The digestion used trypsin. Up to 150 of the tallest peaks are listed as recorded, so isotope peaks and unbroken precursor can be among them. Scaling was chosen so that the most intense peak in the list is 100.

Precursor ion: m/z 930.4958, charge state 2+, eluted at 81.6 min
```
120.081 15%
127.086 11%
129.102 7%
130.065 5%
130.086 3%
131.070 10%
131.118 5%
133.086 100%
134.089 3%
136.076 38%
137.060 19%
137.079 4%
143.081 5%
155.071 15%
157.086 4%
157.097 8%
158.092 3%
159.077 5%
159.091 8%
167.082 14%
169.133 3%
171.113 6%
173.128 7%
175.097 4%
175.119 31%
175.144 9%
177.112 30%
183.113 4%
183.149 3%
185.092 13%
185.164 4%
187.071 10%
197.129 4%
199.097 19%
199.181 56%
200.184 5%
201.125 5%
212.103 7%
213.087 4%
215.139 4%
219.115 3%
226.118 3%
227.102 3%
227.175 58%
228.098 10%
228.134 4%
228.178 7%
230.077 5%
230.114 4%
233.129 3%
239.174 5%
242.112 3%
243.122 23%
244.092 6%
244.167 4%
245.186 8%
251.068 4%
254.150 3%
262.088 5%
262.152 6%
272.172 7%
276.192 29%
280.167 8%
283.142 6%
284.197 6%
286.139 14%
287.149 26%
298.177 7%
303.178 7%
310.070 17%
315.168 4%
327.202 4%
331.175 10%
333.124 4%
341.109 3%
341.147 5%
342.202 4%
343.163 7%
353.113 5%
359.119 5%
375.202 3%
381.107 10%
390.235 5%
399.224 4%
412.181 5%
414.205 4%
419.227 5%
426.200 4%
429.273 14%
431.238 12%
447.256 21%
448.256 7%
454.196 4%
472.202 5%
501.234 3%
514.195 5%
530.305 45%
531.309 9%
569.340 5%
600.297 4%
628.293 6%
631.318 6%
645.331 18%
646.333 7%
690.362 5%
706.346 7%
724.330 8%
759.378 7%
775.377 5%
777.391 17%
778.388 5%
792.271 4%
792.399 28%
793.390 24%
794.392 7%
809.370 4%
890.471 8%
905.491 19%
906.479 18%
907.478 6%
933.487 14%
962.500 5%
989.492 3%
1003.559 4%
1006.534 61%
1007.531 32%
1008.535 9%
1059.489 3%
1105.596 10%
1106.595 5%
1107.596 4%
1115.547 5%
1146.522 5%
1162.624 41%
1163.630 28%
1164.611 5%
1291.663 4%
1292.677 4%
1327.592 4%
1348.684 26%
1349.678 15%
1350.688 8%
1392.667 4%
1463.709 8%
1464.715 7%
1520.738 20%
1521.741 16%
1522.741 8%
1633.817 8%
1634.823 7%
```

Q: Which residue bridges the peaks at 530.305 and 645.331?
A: A difference of 115.026 is observed; it matches aspartate (D), residue mass 115.027.

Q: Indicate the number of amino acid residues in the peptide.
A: Residues: 17.

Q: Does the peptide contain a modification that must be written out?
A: Yes. To report: deamidation on N5.

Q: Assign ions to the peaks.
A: y8+ at 1006.534, b2+ at 227.175, a2+ at 199.181, y4+ at 530.305, y10+ at 1162.624, y8+ M+1 at 1007.531, y1+ at 175.119, y6+ at 792.399, y10+ M+1 at 1163.630, y12+ at 1348.684, y14+ at 1520.738, y7+ at 905.491, y5+ at 645.331, y14+ M+1 at 1521.741, y12+ M+1 at 1349.678, Imm-F at 120.081, int. LGN[+0.9840] at 286.139, y3+ at 431.238, y9+ at 1105.596, y4+ M+1 at 531.309, y8+ M+2 at 1008.535, y14+ M+2 at 1522.741, y13+ at 1463.709, y15+ at 1633.817, y12+ M+2 at 1350.688, y2+ at 303.178, int. DVQ at 343.163, y13+ M+1 at 1464.715, y15+ M+1 at 1634.823, y5+ M+1 at 646.333, b2+ M+1 at 228.178, int. GEG at 244.092, int. LLG at 284.197, a2+ M+1 at 200.184, y6-NH3+ at 775.377, y9+ M+1 at 1106.595, int. GN[+0.9840]GE at 359.119, int. GN[+0.9840]G at 230.077, y9+ M+2 at 1107.596, y11+ at 1291.663, int. LLGN[+0.9840] at 399.224, y11+ M+1 at 1292.677, y3-NH3+ at 414.205, y1-NH3+ at 158.092

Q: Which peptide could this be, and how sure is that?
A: LLLGN[+0.9840]GEGVTLFDVQQR
Certainty: very strong, 99%

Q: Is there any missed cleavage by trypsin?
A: None were missed.

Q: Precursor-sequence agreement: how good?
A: With a calculated m/z of 930.4967, the error comes to -1.0 ppm.